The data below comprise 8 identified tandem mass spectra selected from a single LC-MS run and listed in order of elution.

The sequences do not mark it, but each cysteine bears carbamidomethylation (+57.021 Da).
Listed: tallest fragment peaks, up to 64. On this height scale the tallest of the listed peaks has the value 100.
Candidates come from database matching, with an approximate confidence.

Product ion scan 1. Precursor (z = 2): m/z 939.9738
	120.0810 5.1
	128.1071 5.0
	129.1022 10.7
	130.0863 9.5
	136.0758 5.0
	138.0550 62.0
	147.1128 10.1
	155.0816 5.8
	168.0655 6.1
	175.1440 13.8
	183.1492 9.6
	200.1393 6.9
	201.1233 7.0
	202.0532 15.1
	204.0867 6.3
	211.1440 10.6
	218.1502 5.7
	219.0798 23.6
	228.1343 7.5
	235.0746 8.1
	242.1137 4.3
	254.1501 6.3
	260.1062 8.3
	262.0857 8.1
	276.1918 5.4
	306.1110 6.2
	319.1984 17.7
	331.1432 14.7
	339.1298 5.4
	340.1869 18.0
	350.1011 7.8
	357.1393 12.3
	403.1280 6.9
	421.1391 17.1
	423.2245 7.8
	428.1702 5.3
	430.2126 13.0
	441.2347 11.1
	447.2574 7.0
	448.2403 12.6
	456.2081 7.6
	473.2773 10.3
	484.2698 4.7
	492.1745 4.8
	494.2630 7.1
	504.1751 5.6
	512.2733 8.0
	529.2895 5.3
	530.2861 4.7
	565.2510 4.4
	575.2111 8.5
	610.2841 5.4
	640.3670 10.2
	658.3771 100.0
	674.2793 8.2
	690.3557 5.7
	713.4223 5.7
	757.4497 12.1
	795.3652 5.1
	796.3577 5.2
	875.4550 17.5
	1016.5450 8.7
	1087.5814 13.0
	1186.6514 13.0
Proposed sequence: AM[+15.9949]SDATVVAMQVPLETAK at M+1 (confidence 0.99)
Monoisotopic mass: 1876.9274 Da | Precursor neutral mass: 1877.933 Da (M+1 peak)
Assignments:
	120.0810 5.1 ?
	128.1071 5.0 ?
	129.1022 10.7 y1-H2O
	130.0863 9.5 y1-NH3
	136.0758 5.0 ?
	138.0550 62.0 ?
	147.1128 10.1 y1
	155.0816 5.8 b2-CH4SO
	168.0655 6.1 ?
	175.1440 13.8 ?
	183.1492 9.6 internal-PL-CO
	200.1393 6.9 y2-H2O
	201.1233 7.0 y2-NH3
	202.0532 15.1 ?
	204.0867 6.3 ?
	211.1440 10.6 internal-PL
	218.1502 5.7 y2
	219.0798 23.6 b2
	228.1343 7.5 internal-QV
	235.0746 8.1 internal-M[+15.9949]S
	242.1137 4.3 b3-CH4SO
	254.1501 6.3 ?
	260.1062 8.3 internal-MQ
	262.0857 8.1 ?
	276.1918 5.4 ?
	306.1110 6.2 b3
	319.1984 17.7 y3
	331.1432 14.7 internal-AMQ
	339.1298 5.4 ?
	340.1869 18.0 internal-PLE
	350.1011 7.8 internal-M[+15.9949]SD
	357.1393 12.3 b4-CH4SO
	403.1280 6.9 b4-H2O
	421.1391 17.1 b4
	423.2245 7.8 ?
	428.1702 5.3 ?
	430.2126 13.0 internal-VAMQ
	441.2347 11.1 internal-PLET
	447.2574 7.0 ?
	448.2403 12.6 y4
	456.2081 7.6 ?
	473.2773 10.3 ?
	484.2698 4.7 ?
	492.1745 4.8 b5
	494.2630 7.1 ?
	504.1751 5.6 ?
	512.2733 8.0 internal-PLETA
	529.2895 5.3 ?
	530.2861 4.7 ?
	565.2510 4.4 ?
	575.2111 8.5 b6-H2O
	610.2841 5.4 ?
	640.3670 10.2 y6-H2O
	658.3771 100.0 y6
	674.2793 8.2 b7-H2O
	690.3557 5.7 ?
	713.4223 5.7 ?
	757.4497 12.1 y7
	795.3652 5.1 ?
	796.3577 5.2 ?
	875.4550 17.5 ?
	1016.5450 8.7 y9
	1087.5814 13.0 y10
	1186.6514 13.0 y11

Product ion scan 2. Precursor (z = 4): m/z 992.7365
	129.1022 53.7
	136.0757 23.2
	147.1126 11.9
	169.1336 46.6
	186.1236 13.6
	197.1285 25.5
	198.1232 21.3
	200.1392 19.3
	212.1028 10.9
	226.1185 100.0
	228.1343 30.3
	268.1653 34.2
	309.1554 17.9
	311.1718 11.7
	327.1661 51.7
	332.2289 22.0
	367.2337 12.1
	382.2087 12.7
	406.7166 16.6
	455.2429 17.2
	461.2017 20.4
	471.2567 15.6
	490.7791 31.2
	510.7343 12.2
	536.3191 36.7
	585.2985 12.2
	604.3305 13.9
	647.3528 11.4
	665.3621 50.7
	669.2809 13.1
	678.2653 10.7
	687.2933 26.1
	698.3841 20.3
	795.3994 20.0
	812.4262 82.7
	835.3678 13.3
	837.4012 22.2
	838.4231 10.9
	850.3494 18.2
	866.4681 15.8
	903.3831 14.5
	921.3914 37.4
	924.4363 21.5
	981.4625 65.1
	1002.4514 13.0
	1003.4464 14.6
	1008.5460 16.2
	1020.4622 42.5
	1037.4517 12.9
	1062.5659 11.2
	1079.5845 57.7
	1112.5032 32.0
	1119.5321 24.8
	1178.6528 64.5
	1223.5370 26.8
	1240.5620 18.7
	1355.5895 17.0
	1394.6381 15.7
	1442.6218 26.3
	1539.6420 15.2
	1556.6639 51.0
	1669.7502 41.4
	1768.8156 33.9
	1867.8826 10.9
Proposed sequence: AKDGVNLNPVAVPQTSSGEYAVVINSDQMGSGDEGFGKK at M+2 (confidence 0.99)
Monoisotopic mass: 3964.9113 Da | Precursor neutral mass: 3966.917 Da (M+2 peak)
Assignments:
	129.1022 53.7 y1-H2O
	136.0757 23.2 Imm-Y
	147.1126 11.9 y1
	169.1336 46.6 internal-PV-CO
	186.1236 13.6 internal-GK
	197.1285 25.5 internal-PV
	198.1232 21.3 internal-PQ-CO
	200.1392 19.3 b2
	212.1028 10.9 internal-NP
	226.1185 100.0 internal-PQ
	228.1343 30.3 internal-NL
	268.1653 34.2 internal-PVA
	309.1554 17.9 internal-PQT-H2O
	311.1718 11.7 internal-NPV
	327.1661 51.7 internal-PQT
	332.2289 22.0 y3
	367.2337 12.1 internal-PVAV
	382.2087 12.7 internal-NPVA
	406.7166 16.6 b8^2
	455.2429 17.2 b9^2
	461.2017 20.4 ?
	471.2567 15.6 b5
	490.7791 31.2 ?
	510.7343 12.2 ?
	536.3191 36.7 y5
	585.2985 12.2 b6
	604.3305 13.9 ?
	647.3528 11.4 y6-H2O
	665.3621 50.7 y6
	669.2809 13.1 ?
	678.2653 10.7 ?
	687.2933 26.1 ?
	698.3841 20.3 b7
	795.3994 20.0 b8-NH3
	812.4262 82.7 b8
	835.3678 13.3 ?
	837.4012 22.2 ?
	838.4231 10.9 ?
	850.3494 18.2 ?
	866.4681 15.8 ?
	903.3831 14.5 ?
	921.3914 37.4 ?
	924.4363 21.5 y9
	981.4625 65.1 y10
	1002.4514 13.0 ?
	1003.4464 14.6 ?
	1008.5460 16.2 b10
	1020.4622 42.5 ?
	1037.4517 12.9 ?
	1062.5659 11.2 b11-NH3
	1079.5845 57.7 b11
	1112.5032 32.0 y11
	1119.5321 24.8 ?
	1178.6528 64.5 b12
	1223.5370 26.8 y12-NH3
	1240.5620 18.7 y12
	1355.5895 17.0 y13
	1394.6381 15.7 y27^2
	1442.6218 26.3 y14
	1539.6420 15.2 y15-NH3
	1556.6639 51.0 y15
	1669.7502 41.4 y16
	1768.8156 33.9 y17
	1867.8826 10.9 y18

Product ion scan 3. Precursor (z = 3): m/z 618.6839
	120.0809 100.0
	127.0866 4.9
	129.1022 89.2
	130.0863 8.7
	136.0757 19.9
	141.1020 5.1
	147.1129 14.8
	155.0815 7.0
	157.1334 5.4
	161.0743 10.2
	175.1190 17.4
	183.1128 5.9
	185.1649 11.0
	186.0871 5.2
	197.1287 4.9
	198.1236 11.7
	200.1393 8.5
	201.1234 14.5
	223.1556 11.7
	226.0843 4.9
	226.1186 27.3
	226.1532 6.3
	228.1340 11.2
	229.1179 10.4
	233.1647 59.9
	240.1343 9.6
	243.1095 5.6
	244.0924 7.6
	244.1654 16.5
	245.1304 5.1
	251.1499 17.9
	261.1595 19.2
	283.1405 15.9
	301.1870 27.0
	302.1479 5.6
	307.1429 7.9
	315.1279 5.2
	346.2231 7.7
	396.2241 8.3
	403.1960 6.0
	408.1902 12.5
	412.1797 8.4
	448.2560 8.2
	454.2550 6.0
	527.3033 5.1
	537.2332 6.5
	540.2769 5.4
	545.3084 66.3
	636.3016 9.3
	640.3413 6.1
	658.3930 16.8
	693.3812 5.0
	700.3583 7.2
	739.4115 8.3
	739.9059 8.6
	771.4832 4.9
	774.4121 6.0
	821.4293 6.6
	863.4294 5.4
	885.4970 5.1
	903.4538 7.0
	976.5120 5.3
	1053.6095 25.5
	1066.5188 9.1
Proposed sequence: LFPQGEKPANILPFGPK at M+1 (confidence 0.99)
Monoisotopic mass: 1852.0247 Da | Precursor neutral mass: 1853.030 Da (M+1 peak)
Assignments:
	120.0809 100.0 Imm-F
	127.0866 4.9 internal-GP-CO
	129.1022 89.2 y1-H2O
	130.0863 8.7 y1-NH3
	136.0757 19.9 ?
	141.1020 5.1 ?
	147.1129 14.8 y1
	155.0815 7.0 internal-GP
	157.1334 5.4 ?
	161.0743 10.2 ?
	175.1190 17.4 ?
	183.1128 5.9 ?
	185.1649 11.0 ?
	186.0871 5.2 internal-QG
	197.1287 4.9 ?
	198.1236 11.7 internal-PQ-CO
	200.1393 8.5 internal-NI-CO
	201.1234 14.5 ?
	223.1556 11.7 ?
	226.0843 4.9 ?
	226.1186 27.3 internal-PQ
	226.1532 6.3 y2-H2O
	228.1340 11.2 internal-NI
	229.1179 10.4 ?
	233.1647 59.9 a2
	240.1343 9.6 ?
	243.1095 5.6 ?
	244.0924 7.6 ?
	244.1654 16.5 y2
	245.1304 5.1 internal-FP
	251.1499 17.9 ?
	261.1595 19.2 b2
	283.1405 15.9 internal-PQG
	301.1870 27.0 y3
	302.1479 5.6 internal-PFG
	307.1429 7.9 ?
	315.1279 5.2 internal-QGE
	346.2231 7.7 ?
	396.2241 8.3 internal-PANI
	403.1960 6.0 ?
	408.1902 12.5 ?
	412.1797 8.4 internal-PQGE
	448.2560 8.2 y4
	454.2550 6.0 ?
	527.3033 5.1 y10^2
	537.2332 6.5 ?
	540.2769 5.4 internal-PQGEK
	545.3084 66.3 y5
	636.3016 9.3 ?
	640.3413 6.1 ?
	658.3930 16.8 y6
	693.3812 5.0 ?
	700.3583 7.2 ?
	739.4115 8.3 y14-H2O^2
	739.9059 8.6 y14-NH3^2
	771.4832 4.9 y7
	774.4121 6.0 ?
	821.4293 6.6 ?
	863.4294 5.4 ?
	885.4970 5.1 ?
	903.4538 7.0 ?
	976.5120 5.3 ?
	1053.6095 25.5 y10
	1066.5188 9.1 ?

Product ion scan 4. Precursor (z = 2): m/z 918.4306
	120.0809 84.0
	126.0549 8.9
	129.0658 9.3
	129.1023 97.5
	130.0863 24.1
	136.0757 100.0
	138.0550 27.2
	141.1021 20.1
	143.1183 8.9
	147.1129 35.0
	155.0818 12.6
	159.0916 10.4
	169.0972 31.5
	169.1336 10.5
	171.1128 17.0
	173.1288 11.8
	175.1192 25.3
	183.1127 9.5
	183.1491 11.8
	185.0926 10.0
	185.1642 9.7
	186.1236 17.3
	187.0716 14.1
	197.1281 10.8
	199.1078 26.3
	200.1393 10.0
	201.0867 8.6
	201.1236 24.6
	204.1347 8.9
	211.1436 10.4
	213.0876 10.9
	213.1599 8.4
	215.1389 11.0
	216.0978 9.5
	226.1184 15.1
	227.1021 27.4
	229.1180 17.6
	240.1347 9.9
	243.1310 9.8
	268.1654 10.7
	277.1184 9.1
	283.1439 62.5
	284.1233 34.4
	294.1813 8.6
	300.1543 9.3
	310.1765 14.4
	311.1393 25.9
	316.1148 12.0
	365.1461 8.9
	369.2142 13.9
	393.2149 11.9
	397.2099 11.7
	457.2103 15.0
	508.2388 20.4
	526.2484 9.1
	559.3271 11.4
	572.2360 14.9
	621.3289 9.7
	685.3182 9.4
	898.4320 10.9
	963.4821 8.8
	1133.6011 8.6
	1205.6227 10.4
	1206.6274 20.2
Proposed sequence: FYTPEGLEAAALDM[+15.9949]YK at M+1 (confidence 0.85)
Monoisotopic mass: 1833.8495 Da | Precursor neutral mass: 1834.847 Da (M+1 peak)
Assignments:
	120.0809 84.0 Imm-F
	126.0549 8.9 ?
	129.0658 9.3 ?
	129.1023 97.5 y1-H2O
	130.0863 24.1 y1-NH3
	136.0757 100.0 Imm-Y
	138.0550 27.2 ?
	141.1021 20.1 ?
	143.1183 8.9 ?
	147.1129 35.0 y1
	155.0818 12.6 ?
	159.0916 10.4 ?
	169.0972 31.5 ?
	169.1336 10.5 ?
	171.1128 17.0 ?
	173.1288 11.8 ?
	175.1192 25.3 ?
	183.1127 9.5 ?
	183.1491 11.8 ?
	185.0926 10.0 ?
	185.1642 9.7 ?
	186.1236 17.3 ?
	187.0716 14.1 ?
	197.1281 10.8 ?
	199.1078 26.3 ?
	200.1393 10.0 ?
	201.0867 8.6 ?
	201.1236 24.6 ?
	204.1347 8.9 ?
	211.1436 10.4 ?
	213.0876 10.9 ?
	213.1599 8.4 ?
	215.1389 11.0 ?
	216.0978 9.5 ?
	226.1184 15.1 ?
	227.1021 27.4 ?
	229.1180 17.6 ?
	240.1347 9.9 ?
	243.1310 9.8 ?
	268.1654 10.7 ?
	277.1184 9.1 ?
	283.1439 62.5 a2
	284.1233 34.4 internal-PEG
	294.1813 8.6 ?
	300.1543 9.3 internal-EGL
	310.1765 14.4 y2
	311.1393 25.9 b2
	316.1148 12.0 ?
	365.1461 8.9 ?
	369.2142 13.9 ?
	393.2149 11.9 y3-CH4SO
	397.2099 11.7 internal-PEGL
	457.2103 15.0 y3
	508.2388 20.4 y4-CH4SO
	526.2484 9.1 internal-PEGLE
	559.3271 11.4 ?
	572.2360 14.9 y4
	621.3289 9.7 ?
	685.3182 9.4 y5
	898.4320 10.9 y8
	963.4821 8.8 y9-CH4SO
	1133.6011 8.6 ?
	1205.6227 10.4 ?
	1206.6274 20.2 ?

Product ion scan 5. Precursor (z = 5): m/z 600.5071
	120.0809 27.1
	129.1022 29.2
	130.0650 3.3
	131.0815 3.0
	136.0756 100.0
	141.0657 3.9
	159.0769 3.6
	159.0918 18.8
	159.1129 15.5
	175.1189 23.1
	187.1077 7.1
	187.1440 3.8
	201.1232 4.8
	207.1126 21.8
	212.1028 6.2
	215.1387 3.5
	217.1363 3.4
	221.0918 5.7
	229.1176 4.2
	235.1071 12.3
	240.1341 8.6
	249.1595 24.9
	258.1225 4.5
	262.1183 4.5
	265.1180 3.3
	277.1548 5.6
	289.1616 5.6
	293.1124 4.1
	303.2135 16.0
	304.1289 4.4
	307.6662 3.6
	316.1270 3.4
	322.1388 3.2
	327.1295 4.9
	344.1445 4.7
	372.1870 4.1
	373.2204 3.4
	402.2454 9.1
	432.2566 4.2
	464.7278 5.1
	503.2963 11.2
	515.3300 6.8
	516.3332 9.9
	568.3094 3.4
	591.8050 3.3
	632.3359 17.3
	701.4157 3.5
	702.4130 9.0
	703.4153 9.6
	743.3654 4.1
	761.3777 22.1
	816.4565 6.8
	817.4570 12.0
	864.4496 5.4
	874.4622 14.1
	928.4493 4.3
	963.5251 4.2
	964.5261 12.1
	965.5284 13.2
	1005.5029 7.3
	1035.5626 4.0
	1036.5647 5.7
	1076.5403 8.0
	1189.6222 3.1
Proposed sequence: IYGTAWEKPNDLKEYLAMLEEAEKR at M+1 (confidence 0.90)
Monoisotopic mass: 2996.4954 Da | Precursor neutral mass: 2997.499 Da (M+1 peak)
Assignments:
	120.0809 27.1 ?
	129.1022 29.2 ?
	130.0650 3.3 ?
	131.0815 3.0 internal-GT-CO
	136.0756 100.0 Imm-Y
	141.0657 3.9 internal-GT-H2O
	159.0769 3.6 internal-GT
	159.0918 18.8 Imm-W
	159.1129 15.5 ?
	175.1189 23.1 y1
	187.1077 7.1 ?
	187.1440 3.8 ?
	201.1232 4.8 internal-DL-CO
	207.1126 21.8 ?
	212.1028 6.2 internal-PN
	215.1387 3.5 ?
	217.1363 3.4 ?
	221.0918 5.7 internal-YG
	229.1176 4.2 internal-DL
	235.1071 12.3 ?
	240.1341 8.6 ?
	249.1595 24.9 a2
	258.1225 4.5 internal-AW
	262.1183 4.5 ?
	265.1180 3.3 internal-EY-CO
	277.1548 5.6 b2
	289.1616 5.6 ?
	293.1124 4.1 internal-EY
	303.2135 16.0 y2
	304.1289 4.4 internal-YGT-H2O
	307.6662 3.6 y5-H2O^2
	316.1270 3.4 internal-WE
	322.1388 3.2 internal-YGT
	327.1295 4.9 internal-PND
	344.1445 4.7 ?
	372.1870 4.1 y6-H2O^2
	373.2204 3.4 ?
	402.2454 9.1 ?
	432.2566 4.2 y3
	464.7278 5.1 ?
	503.2963 11.2 y4
	515.3300 6.8 ?
	516.3332 9.9 ?
	568.3094 3.4 internal-PNDLK
	591.8050 3.3 ?
	632.3359 17.3 y5
	701.4157 3.5 ?
	702.4130 9.0 ?
	703.4153 9.6 ?
	743.3654 4.1 y6-H2O
	761.3777 22.1 y6
	816.4565 6.8 ?
	817.4570 12.0 ?
	864.4496 5.4 ?
	874.4622 14.1 y7
	928.4493 4.3 ?
	963.5251 4.2 ?
	964.5261 12.1 ?
	965.5284 13.2 ?
	1005.5029 7.3 y8
	1035.5626 4.0 ?
	1036.5647 5.7 ?
	1076.5403 8.0 y9
	1189.6222 3.1 y10

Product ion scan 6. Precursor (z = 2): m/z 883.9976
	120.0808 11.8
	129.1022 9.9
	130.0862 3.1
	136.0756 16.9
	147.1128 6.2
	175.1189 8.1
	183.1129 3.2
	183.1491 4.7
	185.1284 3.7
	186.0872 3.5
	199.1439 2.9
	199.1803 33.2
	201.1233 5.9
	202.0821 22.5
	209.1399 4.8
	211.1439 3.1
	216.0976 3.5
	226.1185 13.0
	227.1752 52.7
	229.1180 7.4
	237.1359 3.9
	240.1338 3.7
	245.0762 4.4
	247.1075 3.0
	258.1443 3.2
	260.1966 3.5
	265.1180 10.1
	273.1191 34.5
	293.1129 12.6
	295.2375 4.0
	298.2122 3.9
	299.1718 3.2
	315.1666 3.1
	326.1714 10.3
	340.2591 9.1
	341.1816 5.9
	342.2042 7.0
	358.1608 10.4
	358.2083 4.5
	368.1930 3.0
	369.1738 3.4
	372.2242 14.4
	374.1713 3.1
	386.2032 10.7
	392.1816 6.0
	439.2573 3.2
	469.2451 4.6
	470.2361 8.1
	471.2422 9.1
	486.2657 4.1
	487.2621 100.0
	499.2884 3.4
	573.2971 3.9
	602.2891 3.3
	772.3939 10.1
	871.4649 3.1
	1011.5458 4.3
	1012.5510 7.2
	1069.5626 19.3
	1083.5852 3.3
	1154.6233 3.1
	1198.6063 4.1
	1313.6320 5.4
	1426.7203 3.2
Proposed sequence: SNAILLAAPIDLSNPQK at M+2 (confidence 0.98)
Monoisotopic mass: 1763.9781 Da | Precursor neutral mass: 1765.981 Da (M+2 peak)
Assignments:
	120.0808 11.8 ?
	129.1022 9.9 y1-H2O
	130.0862 3.1 y1-NH3
	136.0756 16.9 ?
	147.1128 6.2 y1
	175.1189 8.1 ?
	183.1129 3.2 ?
	183.1491 4.7 ?
	185.1284 3.7 ?
	186.0872 3.5 ?
	199.1439 2.9 ?
	199.1803 33.2 ?
	201.1233 5.9 ?
	202.0821 22.5 b2
	209.1399 4.8 ?
	211.1439 3.1 ?
	216.0976 3.5 ?
	226.1185 13.0 ?
	227.1752 52.7 ?
	229.1180 7.4 ?
	237.1359 3.9 ?
	240.1338 3.7 internal-AAP
	245.0762 4.4 ?
	247.1075 3.0 ?
	258.1443 3.2 y2-NH3
	260.1966 3.5 ?
	265.1180 10.1 ?
	273.1191 34.5 b3
	293.1129 12.6 ?
	295.2375 4.0 ?
	298.2122 3.9 internal-AIL
	299.1718 3.2 internal-NAI
	315.1666 3.1 internal-LSN
	326.1714 10.3 internal-PID
	340.2591 9.1 ?
	341.1816 5.9 ?
	342.2042 7.0 internal-IDL
	358.1608 10.4 ?
	358.2083 4.5 a4
	368.1930 3.0 b4-H2O
	369.1738 3.4 b4-NH3
	372.2242 14.4 y3
	374.1713 3.1 ?
	386.2032 10.7 b4
	392.1816 6.0 ?
	439.2573 3.2 internal-PIDL
	469.2451 4.6 y4-NH3
	470.2361 8.1 ?
	471.2422 9.1 ?
	486.2657 4.1 y4
	487.2621 100.0 ?
	499.2884 3.4 b5
	573.2971 3.9 y5
	602.2891 3.3 ?
	772.3939 10.1 ?
	871.4649 3.1 ?
	1011.5458 4.3 y9
	1012.5510 7.2 y9 iso1
	1069.5626 19.3 ?
	1083.5852 3.3 ?
	1154.6233 3.1 ?
	1198.6063 4.1 ?
	1313.6320 5.4 ?
	1426.7203 3.2 ?
Probable co-eluting peptide: LLILDEPTVGIDPQSR (2+, m/z 883.49): 175.1189 is y1; 227.1752 is b2; 340.2591 is b3; 487.2621 is y4; 602.2891 is y5; 772.3939 is y7; 871.4649 is y8; 1069.5626 is y10; 1198.6063 is y11; 1313.6320 is y12; 1426.7203 is y13

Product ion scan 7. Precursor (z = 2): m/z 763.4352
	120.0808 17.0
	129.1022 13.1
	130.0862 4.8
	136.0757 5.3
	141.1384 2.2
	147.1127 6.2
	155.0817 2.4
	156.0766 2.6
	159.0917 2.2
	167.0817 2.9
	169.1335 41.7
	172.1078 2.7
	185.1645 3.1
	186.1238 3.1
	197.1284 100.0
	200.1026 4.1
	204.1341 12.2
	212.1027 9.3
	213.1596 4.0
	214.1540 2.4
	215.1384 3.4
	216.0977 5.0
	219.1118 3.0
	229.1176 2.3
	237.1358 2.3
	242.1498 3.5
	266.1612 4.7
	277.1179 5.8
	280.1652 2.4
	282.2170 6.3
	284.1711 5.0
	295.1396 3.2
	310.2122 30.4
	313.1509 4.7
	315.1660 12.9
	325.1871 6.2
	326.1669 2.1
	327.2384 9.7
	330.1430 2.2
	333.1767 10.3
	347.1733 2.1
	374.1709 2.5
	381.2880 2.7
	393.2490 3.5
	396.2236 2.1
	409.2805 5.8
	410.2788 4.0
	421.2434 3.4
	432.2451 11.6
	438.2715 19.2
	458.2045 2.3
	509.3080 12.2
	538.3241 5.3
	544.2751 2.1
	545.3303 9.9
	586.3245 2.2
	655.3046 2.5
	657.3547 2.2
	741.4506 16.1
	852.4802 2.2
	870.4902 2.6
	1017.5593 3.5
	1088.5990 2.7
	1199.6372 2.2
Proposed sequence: [+26.0157]-LGIQAFEPVLVEGK (confidence 0.90)
Monoisotopic mass: 1524.8552 Da | Precursor neutral mass: 1524.856 Da
Assignments:
	120.0808 17.0 Imm-F
	129.1022 13.1 y1-H2O
	130.0862 4.8 y1-NH3
	136.0757 5.3 ?
	141.1384 2.2 ?
	147.1127 6.2 y1
	155.0817 2.4 ?
	156.0766 2.6 ?
	159.0917 2.2 ?
	167.0817 2.9 ?
	169.1335 41.7 a2
	172.1078 2.7 internal-QA-CO
	185.1645 3.1 internal-VL-CO
	186.1238 3.1 y2-H2O
	197.1284 100.0 b2
	200.1026 4.1 internal-QA
	204.1341 12.2 y2
	212.1027 9.3 ?
	213.1596 4.0 internal-VL
	214.1540 2.4 internal-IQ-CO
	215.1384 3.4 ?
	216.0977 5.0 ?
	219.1118 3.0 internal-AF
	229.1176 2.3 internal-VE
	237.1358 2.3 ?
	242.1498 3.5 internal-IQ
	266.1612 4.7 ?
	277.1179 5.8 internal-FE
	280.1652 2.4 ?
	282.2170 6.3 a3
	284.1711 5.0 ?
	295.1396 3.2 ?
	310.2122 30.4 b3
	313.1509 4.7 ?
	315.1660 12.9 y3-H2O
	325.1871 6.2 ?
	326.1669 2.1 ?
	327.2384 9.7 ?
	330.1430 2.2 ?
	333.1767 10.3 y3
	347.1733 2.1 internal-QAF
	374.1709 2.5 internal-FEP
	381.2880 2.7 ?
	393.2490 3.5 ?
	396.2236 2.1 ?
	409.2805 5.8 internal-PVLV
	410.2788 4.0 a4
	421.2434 3.4 b4-NH3
	432.2451 11.6 y4
	438.2715 19.2 b4
	458.2045 2.3 ?
	509.3080 12.2 b5
	538.3241 5.3 internal-PVLVE
	544.2751 2.1 ?
	545.3303 9.9 y5
	586.3245 2.2 ?
	655.3046 2.5 ?
	657.3547 2.2 ?
	741.4506 16.1 y7
	852.4802 2.2 y8-H2O
	870.4902 2.6 y8
	1017.5593 3.5 y9
	1088.5990 2.7 y10
	1199.6372 2.2 y11-NH3

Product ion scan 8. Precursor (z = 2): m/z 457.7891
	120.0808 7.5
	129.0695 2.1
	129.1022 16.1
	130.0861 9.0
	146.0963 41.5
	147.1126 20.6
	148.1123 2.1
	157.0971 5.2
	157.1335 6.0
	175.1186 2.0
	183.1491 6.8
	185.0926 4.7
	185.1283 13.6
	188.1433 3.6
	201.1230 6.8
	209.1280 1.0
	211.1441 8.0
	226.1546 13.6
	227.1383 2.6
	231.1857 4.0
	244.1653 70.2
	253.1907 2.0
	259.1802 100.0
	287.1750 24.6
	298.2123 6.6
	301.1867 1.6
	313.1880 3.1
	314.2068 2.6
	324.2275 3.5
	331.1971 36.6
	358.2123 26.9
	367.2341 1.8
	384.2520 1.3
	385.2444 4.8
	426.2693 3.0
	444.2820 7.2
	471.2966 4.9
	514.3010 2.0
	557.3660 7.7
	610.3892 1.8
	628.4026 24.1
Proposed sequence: [+26.0157]-FLALISPK (confidence 0.85)
Monoisotopic mass: 913.5637 Da | Precursor neutral mass: 913.564 Da
Assignments:
	120.0808 7.5 Imm-F
	129.0695 2.1 ?
	129.1022 16.1 y1-H2O
	130.0861 9.0 y1-NH3
	146.0963 41.5 a1
	147.1126 20.6 y1
	148.1123 2.1 ?
	157.0971 5.2 internal-SP-CO
	157.1335 6.0 internal-LA-CO
	175.1186 2.0 ?
	183.1491 6.8 ?
	185.0926 4.7 internal-SP
	185.1283 13.6 internal-LA
	188.1433 3.6 ?
	201.1230 6.8 internal-IS
	209.1280 1.0 ?
	211.1441 8.0 ?
	226.1546 13.6 y2-H2O
	227.1383 2.6 y2-NH3
	231.1857 4.0 ?
	244.1653 70.2 y2
	253.1907 2.0 ?
	259.1802 100.0 a2
	287.1750 24.6 b2
	298.2123 6.6 internal-LAL
	301.1867 1.6 ?
	313.1880 3.1 y3-H2O
	314.2068 2.6 internal-LIS
	324.2275 3.5 ?
	331.1971 36.6 y3
	358.2123 26.9 b3
	367.2341 1.8 ?
	384.2520 1.3 ?
	385.2444 4.8 internal-ALIS
	426.2693 3.0 y4-H2O
	444.2820 7.2 y4
	471.2966 4.9 b4
	514.3010 2.0 ?
	557.3660 7.7 y5
	610.3892 1.8 y6-H2O
	628.4026 24.1 y6

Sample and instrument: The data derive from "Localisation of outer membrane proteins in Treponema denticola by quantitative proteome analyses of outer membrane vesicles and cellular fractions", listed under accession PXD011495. The sample analysed here came from Treponema denticola ATCC 35405. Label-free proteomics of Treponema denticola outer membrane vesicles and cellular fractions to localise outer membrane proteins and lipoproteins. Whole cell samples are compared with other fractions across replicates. Recorded for this sample: strain: ATCC 35405. The protease used was trypsin. Recorded on Q Exactive.